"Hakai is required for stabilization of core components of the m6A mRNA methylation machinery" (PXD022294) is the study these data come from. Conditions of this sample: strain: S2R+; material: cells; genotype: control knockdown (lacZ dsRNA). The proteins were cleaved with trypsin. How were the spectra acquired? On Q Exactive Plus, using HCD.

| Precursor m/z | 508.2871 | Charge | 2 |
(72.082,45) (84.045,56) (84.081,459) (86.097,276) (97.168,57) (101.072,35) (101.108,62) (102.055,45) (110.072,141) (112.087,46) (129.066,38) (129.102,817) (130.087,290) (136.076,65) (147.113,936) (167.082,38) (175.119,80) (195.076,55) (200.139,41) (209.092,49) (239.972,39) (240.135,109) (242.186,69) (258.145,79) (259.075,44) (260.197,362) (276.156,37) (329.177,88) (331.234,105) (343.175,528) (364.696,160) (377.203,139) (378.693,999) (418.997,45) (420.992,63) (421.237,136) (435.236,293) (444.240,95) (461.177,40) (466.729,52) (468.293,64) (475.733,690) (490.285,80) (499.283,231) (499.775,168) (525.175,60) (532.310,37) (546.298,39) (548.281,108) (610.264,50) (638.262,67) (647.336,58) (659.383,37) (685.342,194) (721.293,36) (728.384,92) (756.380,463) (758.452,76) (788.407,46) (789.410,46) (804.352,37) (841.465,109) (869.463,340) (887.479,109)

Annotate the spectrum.
ion	m/z
y1 +K	147.113
y2 +L	260.197
y3 +A	331.234
y4 +H	468.293
b4	548.281
b5 +H	685.342
b5++	343.175
b6 +A	756.380
b6++	378.693
b7 +L	869.463
b7++	435.236
y1-H2O	129.102
y1-NH3	130.087
y2-H2O	242.186
a6	728.384
a7	841.465
parent-H2O++	499.283
parent-NH3++	499.775
imm(V)	72.082
imm(E-H2O)	84.045
imm(K-NH3)	84.081
imm(L/I)	86.097
imm(K)	101.108
imm(E)	102.055
imm(H)	110.072
imm(R-NH3)	112.087
imm(Y)	136.076

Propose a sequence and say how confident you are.
YRVEHALK, very likely